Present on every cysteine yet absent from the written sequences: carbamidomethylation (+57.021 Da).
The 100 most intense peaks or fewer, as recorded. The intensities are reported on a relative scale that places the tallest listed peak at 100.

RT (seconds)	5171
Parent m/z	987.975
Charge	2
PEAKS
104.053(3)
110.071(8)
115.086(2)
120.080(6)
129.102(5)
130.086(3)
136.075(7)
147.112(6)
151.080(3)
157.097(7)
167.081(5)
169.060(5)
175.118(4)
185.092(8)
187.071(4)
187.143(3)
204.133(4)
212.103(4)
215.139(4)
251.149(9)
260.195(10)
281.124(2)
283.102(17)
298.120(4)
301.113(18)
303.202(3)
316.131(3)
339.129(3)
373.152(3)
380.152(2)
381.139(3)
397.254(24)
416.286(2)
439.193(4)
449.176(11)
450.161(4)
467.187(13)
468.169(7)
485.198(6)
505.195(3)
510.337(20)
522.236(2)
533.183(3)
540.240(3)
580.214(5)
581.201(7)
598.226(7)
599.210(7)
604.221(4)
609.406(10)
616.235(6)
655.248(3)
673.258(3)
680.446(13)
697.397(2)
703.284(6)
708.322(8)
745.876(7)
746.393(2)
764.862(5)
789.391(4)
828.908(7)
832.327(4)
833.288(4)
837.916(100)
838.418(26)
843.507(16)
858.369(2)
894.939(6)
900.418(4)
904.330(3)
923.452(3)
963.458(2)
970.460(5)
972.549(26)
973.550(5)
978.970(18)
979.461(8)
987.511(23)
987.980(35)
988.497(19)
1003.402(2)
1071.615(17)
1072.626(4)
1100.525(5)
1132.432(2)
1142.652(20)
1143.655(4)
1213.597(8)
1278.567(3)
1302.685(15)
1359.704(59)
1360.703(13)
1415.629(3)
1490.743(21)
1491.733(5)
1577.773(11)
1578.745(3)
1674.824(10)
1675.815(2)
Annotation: 147.112 = y1 +K; 260.195 = y2 +L; 397.254 = y3 +H; 510.337 = y4 +L; 609.406 = y5 +V; 680.446 = y6 +A; 843.507 = y7 +Y; 972.549 = y8 +E; 1071.615 = y9 +V; 1142.652 = y10 +A; 1302.685 = y11 +C; 1359.704 = y12 +G; 1490.743 = y13 +M; 745.876 = y13²⁺; 1577.773 = y14 +S; 789.391 = y14²⁺; 1674.824 = y15 +P; 837.916 = y15²⁺; 894.939 = y16²⁺ +N; 923.452 = y17²⁺ +G; 187.071 = b2 +EG; 301.113 = b3 +N; 485.198 = b5 +PS; 616.235 = b6 +M; 673.258 = b7 +G; 833.288 = b8 +C; 904.330 = b9 +A; 1003.402 = b10 +V; 1132.432 = b11 +E; 858.369 = b16²⁺; 129.102 = y1-H2O; 130.086 = y1-NH3; 828.908 = y15-H2O²⁺; 169.060 = b2-H2O; 283.102 = b3-H2O; 380.152 = b4-H2O; 381.139 = b4-NH3; 467.187 = b5-H2O; 468.169 = b5-NH3; 598.226 = b6-H2O; 599.210 = b6-NH3; 655.248 = b7-H2O; 978.970 = p-H2O²⁺; 157.097 = internal PS-CO; 167.081 = internal PS-H2O; 185.092 = internal PS; 212.103 = internal NP; 251.149 = internal LH; 298.120 = internal PSM-H2O; 316.131 = internal PSM; 373.152 = internal PSMG; 533.183 = internal PSMGC; 604.221 = internal PSMGCA; 104.053 = Imm-M; 110.071 = Imm-H; 136.075 = Imm-Y; 838.418 = y15²⁺ iso1; 973.550 = y8 iso1; 1072.626 = y9 iso1; 1143.655 = y10 iso1; 1360.703 = y12 iso1; 1675.815 = y15 iso1
Likeliest peptide: EGNPSMGCAVEYAVLHLK
How sure: firm
Monoisotopic mass: 1973.9339 Da | Share of listed intensity explained: 75% | Neutral mass: 1973.935 Da

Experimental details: The sample derives from Marchantia polymorpha. Enzymatic digestion was performed using trypsin. The instrument in this experiment was Q Exactive Plus; ions were fragmented by HCD.